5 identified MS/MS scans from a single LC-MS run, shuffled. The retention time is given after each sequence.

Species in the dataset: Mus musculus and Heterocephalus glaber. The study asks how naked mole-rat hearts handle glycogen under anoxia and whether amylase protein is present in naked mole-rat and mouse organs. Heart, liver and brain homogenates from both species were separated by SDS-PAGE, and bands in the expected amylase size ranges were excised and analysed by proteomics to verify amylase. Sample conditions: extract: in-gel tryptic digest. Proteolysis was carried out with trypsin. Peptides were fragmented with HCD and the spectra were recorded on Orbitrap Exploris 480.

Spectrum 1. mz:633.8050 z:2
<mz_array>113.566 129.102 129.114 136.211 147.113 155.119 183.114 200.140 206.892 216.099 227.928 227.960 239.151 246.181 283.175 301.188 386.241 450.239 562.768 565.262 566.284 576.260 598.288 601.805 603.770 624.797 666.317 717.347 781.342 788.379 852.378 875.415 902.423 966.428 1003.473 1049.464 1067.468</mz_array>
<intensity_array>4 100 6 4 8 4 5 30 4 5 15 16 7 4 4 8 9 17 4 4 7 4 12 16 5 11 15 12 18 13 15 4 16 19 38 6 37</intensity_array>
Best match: AKTNADTDGM[+15.9949]VK
Posterior probability: 99%
Runners-up: none in contention
Assignments: y1-H2O at 129.102, y10-CH4SO at 1003.473, y10 at 1067.468, b2 at 200.140, y9 at 966.428, y7 at 781.342, y4 at 450.239, parent-CH4SO++ at 601.805, y9-CH4SO at 902.423, y6 at 666.317, y8 at 852.378, y8-CH4SO at 788.379, y11++ at 598.288, y7-CH4SO at 717.347, parent-H2O++ at 624.797, y4-CH4SO at 386.241, b3 at 301.188, y1 at 147.113, y11-CH4SO++ at 566.284, y10-H2O at 1049.464, internal TN at 216.099, b2-NH3 at 183.114, b3-H2O at 283.175, y5 at 565.262, y2 at 246.181
Eluted at 7.5 min

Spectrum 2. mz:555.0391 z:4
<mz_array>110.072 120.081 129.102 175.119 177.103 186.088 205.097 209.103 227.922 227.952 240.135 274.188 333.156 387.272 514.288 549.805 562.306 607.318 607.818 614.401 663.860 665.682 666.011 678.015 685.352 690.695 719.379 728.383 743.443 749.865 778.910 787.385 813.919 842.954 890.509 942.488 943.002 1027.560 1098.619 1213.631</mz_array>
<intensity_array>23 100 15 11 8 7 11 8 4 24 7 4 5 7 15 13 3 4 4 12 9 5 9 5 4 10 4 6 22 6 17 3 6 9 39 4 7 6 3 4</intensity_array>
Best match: FGQAEKTELDAHFENLLVR
Posterior probability: 99%
Runners-up: none in contention
Assignments: imm. F at 120.081, y7 at 890.509, imm. H at 110.072, y6 at 743.443, y13++ at 778.910, y8++ at 514.288, y9++ at 549.805, y5 at 614.401, y1 at 175.119, b2 at 205.097, y18+++ at 690.695, y14++ at 842.954, y11++ at 663.860, a2 at 177.103, internal AH at 209.103, y16++ at 943.002, internal GQ at 186.088, y3 at 387.272, y8 at 1027.560, y12++ at 728.383, b3 at 333.156, y10 at 1213.631, y2 at 274.188, y10++ 13C at 607.818, y10++ at 607.318, y12-H2O++ at 719.379, y14+++ at 562.306, y9 at 1098.619
Eluted at 43.4 min

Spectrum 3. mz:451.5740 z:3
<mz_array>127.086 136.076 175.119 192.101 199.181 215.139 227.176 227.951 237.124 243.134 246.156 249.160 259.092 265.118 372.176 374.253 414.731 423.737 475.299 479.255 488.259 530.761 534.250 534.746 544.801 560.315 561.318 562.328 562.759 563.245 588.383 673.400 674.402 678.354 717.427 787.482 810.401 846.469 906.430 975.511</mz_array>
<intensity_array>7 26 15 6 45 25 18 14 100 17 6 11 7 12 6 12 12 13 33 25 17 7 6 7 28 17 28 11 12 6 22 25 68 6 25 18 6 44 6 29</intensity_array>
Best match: TYLEEELTKAR
Posterior probability: 99%
Runners-up: none in contention
Assignments: a2 at 237.124, y7 at 846.469, y4 at 475.299, y8 at 975.511, y9++ at 544.801, imm. Y at 136.076, y8-H2O++ at 479.255, y6 at 717.427, internal LT at 215.139, y5 at 588.383, internal LE at 243.134, y8++ at 488.259, y1 at 175.119, y7++ at 423.737, y7-H2O++ at 414.731, y3 at 374.253, b2 at 265.118, internal EE at 259.092, y2 at 246.156, internal LEE at 372.176
Eluted at 33.8 min

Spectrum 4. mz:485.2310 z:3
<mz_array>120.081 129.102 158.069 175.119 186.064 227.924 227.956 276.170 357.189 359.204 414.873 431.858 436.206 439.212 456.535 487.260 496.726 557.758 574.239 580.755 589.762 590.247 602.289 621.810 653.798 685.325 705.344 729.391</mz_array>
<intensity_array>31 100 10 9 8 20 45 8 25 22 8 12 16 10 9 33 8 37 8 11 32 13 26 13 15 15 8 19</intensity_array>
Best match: FKGEDKM[+15.9949]DGAPSR
Posterior probability: 99%
Runners-up: none in contention
Assignments: y11-CH4SO++ at 557.758, y5 at 487.260, y11++ at 589.762, imm. F at 120.081, y6 at 602.289, y3 at 359.204, y12+++ at 436.206, y12++ at 653.798, y7-CH4SO at 685.325, y12-CH4SO++ at 621.810, y11-H2O++ at 580.755, y8++ at 439.212, y1 at 175.119, y9++ at 496.726, b2 at 276.170
Eluted at 9.5 min

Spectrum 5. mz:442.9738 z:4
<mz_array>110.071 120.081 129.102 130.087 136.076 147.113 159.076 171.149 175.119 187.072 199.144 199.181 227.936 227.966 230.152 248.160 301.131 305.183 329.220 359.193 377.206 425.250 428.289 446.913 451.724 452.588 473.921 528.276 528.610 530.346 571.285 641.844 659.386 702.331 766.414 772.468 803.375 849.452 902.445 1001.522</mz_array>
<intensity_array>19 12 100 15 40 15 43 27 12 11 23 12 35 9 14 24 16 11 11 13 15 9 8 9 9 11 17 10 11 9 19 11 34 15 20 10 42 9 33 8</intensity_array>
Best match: DAYHKQIM[+15.9949]GGFKETK
Posterior probability: 99%
Runners-up: none in contention
Assignments: y1-H2O at 129.102, a2 at 159.076, b14-NH3++ at 803.375, imm. Y at 136.076, y2 at 248.160, y7 at 766.414, imm. H at 110.071, y12+++ at 473.921, internal YH at 301.131, y3 at 377.206, y1 at 147.113, y1-NH3 at 130.087, y2-H2O at 230.152, y3-H2O at 359.193, imm. F at 120.081, y11++ at 641.844, y13+++ 13C at 528.610, b2 at 187.072, y13+++ at 528.276, y8-CH4SO at 849.452
Further peaks fit a co-eluting peptide: TKVVVTMEHSAK, 3+, precursor 443.91. Ions: y3 at 305.183, b3 at 329.220, b4 at 428.289, y5 at 571.285, y6 at 702.331, y8 at 902.445
Eluted at 17.8 min